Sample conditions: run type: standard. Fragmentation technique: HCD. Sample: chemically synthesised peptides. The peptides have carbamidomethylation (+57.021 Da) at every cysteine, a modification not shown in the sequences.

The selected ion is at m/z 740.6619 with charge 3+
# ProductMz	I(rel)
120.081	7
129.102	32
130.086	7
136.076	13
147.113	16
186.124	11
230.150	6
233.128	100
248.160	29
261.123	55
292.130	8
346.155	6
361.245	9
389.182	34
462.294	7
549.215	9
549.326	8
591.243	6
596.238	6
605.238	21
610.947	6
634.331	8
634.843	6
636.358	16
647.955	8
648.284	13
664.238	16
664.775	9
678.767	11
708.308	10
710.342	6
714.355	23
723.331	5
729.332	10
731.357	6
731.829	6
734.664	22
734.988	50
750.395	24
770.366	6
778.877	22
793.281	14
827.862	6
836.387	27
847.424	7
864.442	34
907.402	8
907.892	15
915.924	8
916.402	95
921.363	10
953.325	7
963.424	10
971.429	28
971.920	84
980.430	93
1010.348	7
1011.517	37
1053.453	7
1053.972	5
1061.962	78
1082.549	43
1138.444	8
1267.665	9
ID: PYQCDECGKAFNNSSTLTK, confident
Chemical formula: C92H142N26O34S2; Monoisotopic mass: 2218.9623 Da; Bonds covered: 18 of 18; Neutral mass: 2218.964 Da; Order not fixed by the main ion series: none
Fragment annotation: a2 233.13, y16^2+ 916.40, y17^2+ 980.43, y17-NH3^2+ 971.92, y18^2+ 1061.96, b2 261.12, prec-NH3^3+ 734.99, y10 1082.55, y9 1011.52, y8 864.44, b3 389.18, y1-H2O 129.10, y2 248.16, y17-H2O^2+ 971.43, y15^2+ 836.39, y7 750.40, y13^2+ 714.36, y14^2+ 778.88, prec-H2O^3+ 734.66, b10^2+ 605.24, b5 664.24, y1 147.11, y6 636.36, y16-NH3^2+ 907.89, b6 793.28, imm(Y) 136.08, int GK 186.12, b11^2+ 678.77, y18^3+ 708.31, b16-H2O^2+ 921.36, y3 361.25, b4 549.22, y12 1267.67, y5 549.33, y16-H2O^2+ 907.40, b9 1138.44, int YQ 292.13, y12^2+ 634.33, y18-NH3^2+ 1053.45, y4 462.29, imm(F) 120.08, b8 1010.35, b7 953.33, y1-NH3 130.09, y8-NH3 847.42, b10-H2O^2+ 596.24, int CGK 346.16, y15-NH3^2+ 827.86, y14-NH3^2+ 770.37, y2-H2O 230.15